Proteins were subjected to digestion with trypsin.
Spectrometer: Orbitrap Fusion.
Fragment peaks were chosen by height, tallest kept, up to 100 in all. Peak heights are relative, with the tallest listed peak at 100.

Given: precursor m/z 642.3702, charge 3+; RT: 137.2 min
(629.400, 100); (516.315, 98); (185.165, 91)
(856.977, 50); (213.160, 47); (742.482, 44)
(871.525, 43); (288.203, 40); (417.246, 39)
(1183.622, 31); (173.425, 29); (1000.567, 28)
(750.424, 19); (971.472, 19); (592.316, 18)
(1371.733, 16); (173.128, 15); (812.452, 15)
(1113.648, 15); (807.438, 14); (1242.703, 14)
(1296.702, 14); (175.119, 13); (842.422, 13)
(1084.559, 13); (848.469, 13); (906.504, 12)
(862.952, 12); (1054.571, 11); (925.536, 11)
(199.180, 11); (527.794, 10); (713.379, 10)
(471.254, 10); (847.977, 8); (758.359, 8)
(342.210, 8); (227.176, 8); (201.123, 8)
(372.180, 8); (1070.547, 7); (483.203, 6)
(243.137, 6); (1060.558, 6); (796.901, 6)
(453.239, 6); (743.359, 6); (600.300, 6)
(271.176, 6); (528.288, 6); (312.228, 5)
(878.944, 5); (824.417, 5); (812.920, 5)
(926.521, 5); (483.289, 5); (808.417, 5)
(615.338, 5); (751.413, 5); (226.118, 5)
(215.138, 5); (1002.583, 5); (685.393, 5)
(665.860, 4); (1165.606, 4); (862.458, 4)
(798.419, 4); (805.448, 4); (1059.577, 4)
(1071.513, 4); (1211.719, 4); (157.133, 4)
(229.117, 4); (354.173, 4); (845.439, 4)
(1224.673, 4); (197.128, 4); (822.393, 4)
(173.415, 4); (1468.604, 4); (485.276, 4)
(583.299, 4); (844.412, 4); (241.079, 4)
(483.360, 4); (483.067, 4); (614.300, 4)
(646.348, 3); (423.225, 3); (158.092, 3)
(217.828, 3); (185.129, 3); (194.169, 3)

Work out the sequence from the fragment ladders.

Since the precursor at m/z 642.3702 has charge 3+, its neutral mass is 1924.089 Da.

y series (read from the C-terminus; start 19.018, water plus a proton):
y1 175.119: +156.101 = R
y2 288.203: +113.084 = L/I
y3 417.246: +129.043 = E
y4 516.315: +99.069 = V
y5 629.400: +113.085 = L/I
y6 742.482: +113.082 = L/I
y7 871.525: +129.043 = E
y8 1000.567: +129.042 = E
y9 1113.648: +113.081 = L/I
y10 1242.703: +129.055 = E
y11 1371.733: +129.030 = E
From: last y ion; to: whole peptide (MH+); difference: 553.36 = residues left unassigned

From the N-terminus, the b series, with one proton (1.007) as its origin:
b2 213.160: +212.153 = a gap consistent with L/I + V
b3 312.228: +99.068 = V
b 812.452: +500.224 = residues left unassigned
b 925.536: +113.084 = L/I
b 1054.571: +129.035 = E
b 1183.622: +129.051 = E
b 1296.702: +113.080 = L/I

The complement of y 1371.733 lies 242.14 from b 312.228: a gap consistent with E + L/I, or K + N

These steps get as far as [gap 212.153]V[gap 242.14]EELEELLVELR, leaving the gaps open. Read L as L or I.

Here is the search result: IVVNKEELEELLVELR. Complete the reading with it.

212.153 Da is IV, whose residues add up to 212.152.
242.14 Da is NK, whose residues add up to 242.138.
Whole peptide: calculated 1924.088 Da, measured 1924.089.

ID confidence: very strong, 99%
Identified fragments:
ion	m/z
y(1)-NH3	158.092
y(1)	175.119
a(2)	185.165
internal LL-CO	199.180
internal VE-CO	201.123
b(2)	213.160
internal LL	227.176
internal VE	229.117
y(2)-NH3	271.176
y(2)	288.203
b(3)	312.228
b(6)++	342.210
internal EEL	372.180
y(3)	417.246
internal VNKE	471.254
y(4)	516.315
b(9)++	527.794
b(10)++	592.316
y(5)	629.400
y(6)	742.482
y(12)++	750.424
y(13)++	807.438
b(7)	812.452
y(14)-H2O++	847.977
y(14)-NH3++	848.469
y(14)++	856.977
y(7)	871.525
y(15)++	906.504
b(8)	925.536
y(8)	1000.567
b(9)	1054.571
y(9)	1113.648
b(10)-H2O	1165.606
b(10)	1183.622
y(10)-H2O	1224.673
y(10)	1242.703
b(11)	1296.702
y(11)	1371.733